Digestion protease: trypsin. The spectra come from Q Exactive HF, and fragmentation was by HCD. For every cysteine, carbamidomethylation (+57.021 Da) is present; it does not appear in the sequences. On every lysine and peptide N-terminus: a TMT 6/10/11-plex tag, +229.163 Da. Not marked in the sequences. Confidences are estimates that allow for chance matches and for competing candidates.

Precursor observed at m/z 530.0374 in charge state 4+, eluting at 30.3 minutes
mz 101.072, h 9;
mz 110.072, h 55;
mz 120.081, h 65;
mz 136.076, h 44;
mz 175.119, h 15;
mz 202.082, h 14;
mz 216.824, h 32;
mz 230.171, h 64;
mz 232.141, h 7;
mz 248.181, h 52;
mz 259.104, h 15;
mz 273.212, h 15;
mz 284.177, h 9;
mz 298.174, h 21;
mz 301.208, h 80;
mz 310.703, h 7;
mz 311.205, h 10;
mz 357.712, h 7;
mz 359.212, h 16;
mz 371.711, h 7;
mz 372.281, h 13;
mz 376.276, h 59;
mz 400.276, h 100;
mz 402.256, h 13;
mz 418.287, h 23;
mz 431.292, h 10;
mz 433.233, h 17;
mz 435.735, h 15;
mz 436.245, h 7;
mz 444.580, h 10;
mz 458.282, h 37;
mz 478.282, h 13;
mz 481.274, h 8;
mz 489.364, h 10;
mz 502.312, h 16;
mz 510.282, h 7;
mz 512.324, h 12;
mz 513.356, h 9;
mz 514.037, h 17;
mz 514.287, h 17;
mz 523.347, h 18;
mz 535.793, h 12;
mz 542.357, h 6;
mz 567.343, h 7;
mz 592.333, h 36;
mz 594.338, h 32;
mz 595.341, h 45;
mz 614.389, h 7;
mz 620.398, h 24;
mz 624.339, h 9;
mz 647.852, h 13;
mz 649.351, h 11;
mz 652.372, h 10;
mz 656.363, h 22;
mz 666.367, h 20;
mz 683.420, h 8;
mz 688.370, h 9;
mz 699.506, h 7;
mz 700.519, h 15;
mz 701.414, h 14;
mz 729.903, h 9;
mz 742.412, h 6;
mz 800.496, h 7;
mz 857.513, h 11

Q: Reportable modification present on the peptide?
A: Yes, this peptide has oxidation on M12.

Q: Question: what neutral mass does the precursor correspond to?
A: 2116.120 Da = 4 × (m/z − 1.00728).

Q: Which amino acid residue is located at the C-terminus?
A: Residue: arginine (R).

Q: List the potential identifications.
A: IDHFQLDNEKPM[Oxidation]R [99%]

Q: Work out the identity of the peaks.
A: 101.072 -> Imm-Q, 110.072 -> Imm-H, 120.081 -> Imm-F, 175.119 -> y(1), 230.171 -> whole tag, 298.174 -> b(3)²⁺, 371.711 -> b(4)²⁺, 435.735 -> b(5)²⁺, 458.282 -> b(2), 478.282 -> y(6)-CH4SO²⁺, 510.282 -> y(6)²⁺, 514.037 -> precursor-CH4SO⁴⁺, 514.287 -> precursor-CH4SO⁴⁺ M+1, 567.343 -> a(3), 592.333 -> y(8)-CH4SO²⁺, 595.341 -> b(3), 624.339 -> y(8)²⁺, 656.363 -> y(9)-CH4SO²⁺, 688.370 -> y(9)²⁺, 742.412 -> b(4)

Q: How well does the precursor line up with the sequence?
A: The error is +3.0 ppm relative to the theoretical m/z of 530.0358.

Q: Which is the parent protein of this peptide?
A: Coiled-coil domain-containing protein 80 (Ccdc80, Q6QD51), residues 672 to 684.

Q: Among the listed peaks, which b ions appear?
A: b2, b3, b4 and b5.